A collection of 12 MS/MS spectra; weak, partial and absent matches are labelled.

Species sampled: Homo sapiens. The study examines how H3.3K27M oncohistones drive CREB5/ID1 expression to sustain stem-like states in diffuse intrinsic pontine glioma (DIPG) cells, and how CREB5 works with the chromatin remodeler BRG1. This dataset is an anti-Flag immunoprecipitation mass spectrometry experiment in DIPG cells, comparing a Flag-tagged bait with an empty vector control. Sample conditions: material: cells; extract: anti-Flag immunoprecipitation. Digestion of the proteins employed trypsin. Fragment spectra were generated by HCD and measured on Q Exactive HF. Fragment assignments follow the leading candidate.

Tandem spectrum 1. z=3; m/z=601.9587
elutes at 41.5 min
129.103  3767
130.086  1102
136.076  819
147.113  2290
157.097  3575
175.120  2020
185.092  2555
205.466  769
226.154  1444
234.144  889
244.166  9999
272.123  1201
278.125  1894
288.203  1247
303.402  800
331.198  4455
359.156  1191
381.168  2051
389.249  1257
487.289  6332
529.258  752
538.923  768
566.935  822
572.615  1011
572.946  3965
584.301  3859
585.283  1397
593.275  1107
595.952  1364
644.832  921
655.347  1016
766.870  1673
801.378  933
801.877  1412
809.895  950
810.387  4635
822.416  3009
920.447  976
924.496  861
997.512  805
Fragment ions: y1-H2O at 129.10 | y1-NH3 at 130.09 | Y immonium at 136.08 | y1 at 147.11 | a2 at 157.10 | b2 at 185.09 | y2 at 234.14 | b3 at 272.12 | y14+++ at 572.95 | precursor-H2O+++ at 595.95 | y10++ at 644.83 | y5 at 655.35 | y12++ at 766.87 | y13-H2O++ at 801.38 | y13-NH3++ at 801.88 | y13++ at 810.39 | y8 at 997.51
Putative peptide: SPSDEYKDNLH(+57.02)QVSK
How sure: 0.70
Not ruled out: other (0.30)

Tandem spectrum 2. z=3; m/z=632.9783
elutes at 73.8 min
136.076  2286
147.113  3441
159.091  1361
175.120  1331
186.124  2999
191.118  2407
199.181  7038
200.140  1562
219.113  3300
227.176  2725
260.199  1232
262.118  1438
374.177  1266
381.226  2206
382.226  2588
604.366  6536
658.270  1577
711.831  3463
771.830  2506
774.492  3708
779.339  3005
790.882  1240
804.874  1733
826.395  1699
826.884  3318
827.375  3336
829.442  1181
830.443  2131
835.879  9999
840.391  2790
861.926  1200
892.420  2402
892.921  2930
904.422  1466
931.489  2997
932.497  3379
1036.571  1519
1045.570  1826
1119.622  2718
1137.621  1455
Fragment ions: Y immonium at 136.08 | y1 at 147.11 | W immonium at 159.09 | a2 at 199.18 | y2-H2O at 200.14 | b2 at 227.18 | y11++ at 658.27 | b12++ at 711.83 | y13++ at 779.34 | b13++ at 804.87 | y14++ at 835.88 | b14++ at 840.39 | y15++ at 892.42 | y15++ iso1 at 892.92
Putative peptide: LIILEHYSQASEWAAK with a calcium ion in place of two protons (+37.947 Da) (unlocalised)
How sure: 0.90
Protein's organism: Homo sapiens

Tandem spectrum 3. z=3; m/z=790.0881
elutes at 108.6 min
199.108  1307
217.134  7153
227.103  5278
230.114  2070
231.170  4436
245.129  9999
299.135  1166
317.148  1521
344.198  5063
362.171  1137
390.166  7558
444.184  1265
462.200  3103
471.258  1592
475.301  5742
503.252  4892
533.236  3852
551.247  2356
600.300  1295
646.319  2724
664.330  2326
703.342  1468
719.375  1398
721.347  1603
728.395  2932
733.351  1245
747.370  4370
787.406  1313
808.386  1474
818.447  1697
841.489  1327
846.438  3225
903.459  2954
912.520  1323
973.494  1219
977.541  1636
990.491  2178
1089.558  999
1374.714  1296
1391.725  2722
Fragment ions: b3 at 230.11 | y2 at 231.17 | b4-H2O at 299.14 | b4 at 317.15 | internal PFV at 344.20 | internal PEY at 390.17 | b5-H2O at 462.20 | internal LPEY at 503.25 | b6-H2O at 533.24 | b6 at 551.25 | internal PEYLP at 600.30 | b7-H2O at 646.32 | b7 at 664.33 | b8-H2O at 703.34 | b8 at 721.35 | internal PEYLPF at 747.37 | b9 at 808.39 | b10-H2O at 903.46 | y8 at 977.54 | b11-H2O at 990.49 | b12-H2O at 1089.56 | b15-NH3 at 1374.71 | b15 at 1391.73
Putative peptide: SAASYALGSISVGNLPEYLPFVL
How sure: 0.90
Bond coverage: 8 of 22
Protein's organism: Homo sapiens

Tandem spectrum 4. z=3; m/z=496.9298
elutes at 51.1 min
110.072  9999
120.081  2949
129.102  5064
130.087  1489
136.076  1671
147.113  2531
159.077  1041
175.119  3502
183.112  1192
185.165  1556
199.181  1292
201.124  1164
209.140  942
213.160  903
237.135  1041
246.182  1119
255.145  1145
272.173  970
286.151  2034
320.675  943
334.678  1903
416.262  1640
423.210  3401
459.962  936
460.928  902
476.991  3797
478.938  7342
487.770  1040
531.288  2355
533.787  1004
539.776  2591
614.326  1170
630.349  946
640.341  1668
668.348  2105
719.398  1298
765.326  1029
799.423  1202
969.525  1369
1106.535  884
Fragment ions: H immonium at 110.07 | F immonium at 120.08 | y1-H2O at 129.10 | y1-NH3 at 130.09 | y1 at 147.11 | y2 at 246.18 | b2 at 286.15 | b3 at 423.21 | y10++ at 533.79 | y9 at 969.53 | b10 at 1106.54
Putative peptide: ERHPGSFD(-18.01)VVHVK
How sure: 0.60
Not ruled out: ERHPGS(-18.01)FDVVHVK (0.25); other (0.15)
The fragments leave the site open.

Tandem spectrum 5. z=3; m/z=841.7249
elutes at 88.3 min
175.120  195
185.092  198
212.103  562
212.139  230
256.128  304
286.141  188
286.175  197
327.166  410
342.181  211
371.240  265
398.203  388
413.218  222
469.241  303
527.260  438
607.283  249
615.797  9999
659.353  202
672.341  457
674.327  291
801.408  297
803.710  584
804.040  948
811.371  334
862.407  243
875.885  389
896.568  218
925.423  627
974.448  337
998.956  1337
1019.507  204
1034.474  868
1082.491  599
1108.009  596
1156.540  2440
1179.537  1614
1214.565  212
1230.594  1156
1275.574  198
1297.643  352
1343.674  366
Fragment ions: y1 at 175.12 | b3 at 212.10 | internal PPF at 342.18 | internal PPFA at 413.22 | b6 at 527.26 | y11-NH3++ at 607.28 | y11++ at 615.80 | internal PPFAFV at 659.35 | b7 at 674.33 | y21+++ at 803.71 | y21+++ iso1 at 804.04 | y14++ at 811.37 | y8 at 862.41 | y15++ at 875.89 | y16++ at 925.42 | y17++ at 998.96 | y18++ at 1034.47 | y19++ at 1108.01 | y20++ at 1156.54 | y11 at 1230.59 | b12-H2O at 1275.57
Putative peptide: GGPPFAFVEFEDPRDAED(-18.01)AVYGR
How sure: 0.25
Not ruled out: GGPPFAFVEFEDPRDAE(-18.01)DAVYGR (0.10); other (0.65)
The fragments leave the site open.

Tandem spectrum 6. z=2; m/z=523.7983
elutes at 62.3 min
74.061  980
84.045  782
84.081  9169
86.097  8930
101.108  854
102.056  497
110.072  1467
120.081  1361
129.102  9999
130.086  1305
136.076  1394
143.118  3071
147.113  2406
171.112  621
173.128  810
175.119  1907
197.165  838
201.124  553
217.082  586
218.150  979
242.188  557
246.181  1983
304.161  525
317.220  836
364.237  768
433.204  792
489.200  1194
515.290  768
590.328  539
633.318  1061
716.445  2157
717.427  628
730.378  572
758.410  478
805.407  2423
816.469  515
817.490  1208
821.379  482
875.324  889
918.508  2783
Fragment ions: K-NH3 immonium at 84.08 | L/I immonium at 86.10 | a1 at 101.11 | y1-H2O at 129.10 | y1-NH3 at 130.09 | Y immonium at 136.08 | y1 at 147.11 | y2-NH3 at 201.12 | y2 at 218.15 | b2 at 242.19 | y3 at 317.22 | internal YD(-18.01)ID at 489.20 | precursor-NH3++ at 515.29 | b6 at 730.38 | y7 at 805.41 | y8 at 918.51
Putative peptide: KLYD(-18.01)IDVAK
How sure: 0.45
Not ruled out: KLYDID(-18.01)VAK (0.45)
The fragments leave the site open.
Protein's organism: Homo sapiens

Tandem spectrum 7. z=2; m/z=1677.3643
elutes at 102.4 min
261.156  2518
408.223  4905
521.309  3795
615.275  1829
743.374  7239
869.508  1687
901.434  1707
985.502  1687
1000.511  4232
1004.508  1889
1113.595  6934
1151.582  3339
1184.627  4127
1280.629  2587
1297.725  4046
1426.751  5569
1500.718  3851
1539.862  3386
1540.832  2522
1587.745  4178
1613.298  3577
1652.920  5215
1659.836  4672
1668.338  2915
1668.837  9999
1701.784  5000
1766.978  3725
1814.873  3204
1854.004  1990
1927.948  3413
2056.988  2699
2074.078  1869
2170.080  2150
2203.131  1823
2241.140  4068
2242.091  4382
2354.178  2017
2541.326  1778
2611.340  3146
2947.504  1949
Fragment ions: y2 at 261.16 | y3 at 408.22 | y4 at 521.31 | internal PPTFGD at 615.28 | b7 at 743.37 | b9 at 901.43 | b10 at 1000.51 | y9 at 1004.51 | b11 at 1113.60 | y10 at 1151.58 | b12 at 1184.63 | y11 at 1280.63 | b13 at 1297.73 | b14 at 1426.75 | y13 at 1500.72 | b15 at 1539.86 | y14 at 1587.75 | y30++ at 1613.30 | b16 at 1652.92 | precursor-H2O++ at 1668.34 | precursor-NH3++ at 1668.84 | y15 at 1701.78 | b17 at 1766.98 | y16 at 1814.87 | b18 at 1854.00 | y17 at 1927.95 | y18 at 2056.99 | b20 at 2074.08 | y19 at 2170.08 | b21 at 2203.13 | y20 at 2241.14 | y21 at 2354.18 | y24 at 2611.34
Putative peptide: KPPTFGDASVIALELLNSGYEFD(-18.01)EGSIIFNK
How sure: 0.50
Not ruled out: KPPTFGDASVIALELLNSGYEFDE(-18.01)GSIIFNK (0.20); KPPTFGDASVIALELLNSGYEFDEGS(-18.01)IIFNK (0.15)
The fragments leave the site open.
Protein's organism: Homo sapiens

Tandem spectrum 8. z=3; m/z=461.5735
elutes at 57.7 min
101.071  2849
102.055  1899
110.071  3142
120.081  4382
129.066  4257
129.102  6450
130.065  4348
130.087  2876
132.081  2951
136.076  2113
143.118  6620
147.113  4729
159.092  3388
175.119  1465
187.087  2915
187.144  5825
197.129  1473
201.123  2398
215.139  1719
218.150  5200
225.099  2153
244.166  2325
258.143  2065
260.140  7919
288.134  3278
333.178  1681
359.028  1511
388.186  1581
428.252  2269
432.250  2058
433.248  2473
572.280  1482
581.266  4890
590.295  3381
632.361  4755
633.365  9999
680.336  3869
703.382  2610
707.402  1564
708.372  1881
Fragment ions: Q immonium at 101.07 | E immonium at 102.06 | H immonium at 110.07 | y1-H2O at 129.10 | y1-NH3 at 130.09 | y1 at 147.11 | W immonium at 159.09 | b2 at 201.12 | y2-NH3 at 258.14 | y4-H2O at 572.28 | b5 at 581.27 | y4 at 590.30 | b6 at 680.34 | y5 at 703.38
Putative peptide: ISH(+57.02)GEVLEWQK
How sure: 0.50
Not ruled out: ISHGE(+57.02)VLEWQK (0.25); other (0.25)
The fragments leave the site open.

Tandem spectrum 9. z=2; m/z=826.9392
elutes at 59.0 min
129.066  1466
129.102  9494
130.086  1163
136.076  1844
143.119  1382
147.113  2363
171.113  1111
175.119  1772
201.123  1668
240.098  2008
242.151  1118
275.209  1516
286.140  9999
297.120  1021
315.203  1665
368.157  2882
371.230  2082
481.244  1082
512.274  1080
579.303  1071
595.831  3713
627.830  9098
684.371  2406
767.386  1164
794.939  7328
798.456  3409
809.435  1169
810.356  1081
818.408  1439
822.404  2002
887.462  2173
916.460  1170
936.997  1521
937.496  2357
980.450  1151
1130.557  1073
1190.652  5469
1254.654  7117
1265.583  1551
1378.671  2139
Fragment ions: y1-H2O at 129.10 | y1-NH3 at 130.09 | a2 at 143.12 | y1 at 147.11 | b2 at 171.11 | y2 at 275.21 | b3 at 286.14 | y9++ at 579.30 | y10-CH4SO++ at 595.83 | y10++ at 627.83 | y11++ at 684.37 | precursor-CH4SO++ at 794.94 | y10-CH4SO at 1190.65 | y10 at 1254.65 | b11 at 1265.58 | b12 at 1378.67
Putative peptide: AVDIPH(+57.02)M(+15.99)DIEALKK
How sure: 0.45
Not ruled out: AVDIPHM(+15.99)DIE(+57.02)ALKK (0.20); AVDIPHM(+15.99)D(+57.02)IEALKK (0.10); other (0.25)
The fragments leave the site open.

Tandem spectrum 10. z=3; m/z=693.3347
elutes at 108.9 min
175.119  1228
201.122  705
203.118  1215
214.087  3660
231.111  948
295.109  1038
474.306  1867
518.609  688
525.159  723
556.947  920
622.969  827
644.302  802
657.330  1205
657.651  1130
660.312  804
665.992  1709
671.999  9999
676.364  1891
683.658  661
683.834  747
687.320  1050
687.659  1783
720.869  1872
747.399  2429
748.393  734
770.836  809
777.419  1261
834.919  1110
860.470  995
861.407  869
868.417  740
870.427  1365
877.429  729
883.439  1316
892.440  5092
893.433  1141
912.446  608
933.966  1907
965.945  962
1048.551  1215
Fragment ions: none
Putative peptide: unidentified

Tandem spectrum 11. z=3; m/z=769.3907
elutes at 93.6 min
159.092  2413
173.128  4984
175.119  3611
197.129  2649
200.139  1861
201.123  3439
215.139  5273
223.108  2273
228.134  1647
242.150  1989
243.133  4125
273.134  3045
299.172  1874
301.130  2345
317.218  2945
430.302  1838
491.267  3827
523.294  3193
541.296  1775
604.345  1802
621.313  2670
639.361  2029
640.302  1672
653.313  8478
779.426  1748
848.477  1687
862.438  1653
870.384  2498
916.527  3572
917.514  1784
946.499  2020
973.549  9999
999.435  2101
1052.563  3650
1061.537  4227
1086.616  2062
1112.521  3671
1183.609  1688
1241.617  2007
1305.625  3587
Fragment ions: W immonium at 159.09 | a2 at 273.13 | internal QLG at 299.17 | b2 at 301.13 | y3 at 317.22 | y4 at 430.30 | y8 at 916.53 | y9 at 973.55
Putative peptide: NWIE(+57.02)EVTGM(+15.99)SIGPNFQLGLK
How sure: 0.20
Not ruled out: NWIEE(+57.02)VTGM(+15.99)SIGPNFQLGLK (0.20); other (0.60)
The fragments leave the site open.

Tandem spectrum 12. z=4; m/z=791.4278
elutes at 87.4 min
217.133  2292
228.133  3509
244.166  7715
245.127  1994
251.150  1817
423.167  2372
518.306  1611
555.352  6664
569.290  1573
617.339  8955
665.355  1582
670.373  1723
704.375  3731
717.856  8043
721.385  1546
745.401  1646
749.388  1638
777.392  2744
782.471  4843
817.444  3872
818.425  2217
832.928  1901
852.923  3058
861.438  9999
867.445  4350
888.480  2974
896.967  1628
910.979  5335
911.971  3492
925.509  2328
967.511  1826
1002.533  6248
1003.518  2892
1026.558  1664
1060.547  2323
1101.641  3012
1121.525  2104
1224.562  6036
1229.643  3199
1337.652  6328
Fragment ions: y2 at 244.17 | b5 at 518.31 | y5 at 555.35 | y6 at 670.37 | internal PH(+57.02)LGLE at 704.38 | y7 at 817.44 | b17++ at 832.93 | b18-NH3++ at 852.92 | b18++ at 861.44 | y8 at 888.48 | b19++ at 910.98 | b20++ at 967.51 | y9 at 1002.53 | y11 at 1229.64
Putative peptide: APHLVGPH(+57.02)LGLETGNGGGVINLNAFDPTLPK
How sure: 0.25
Not ruled out: APHLVGPHLGLE(+57.02)TGNGGGVINLNAFDPTLPK (0.10); other (0.65)
The fragments leave the site open.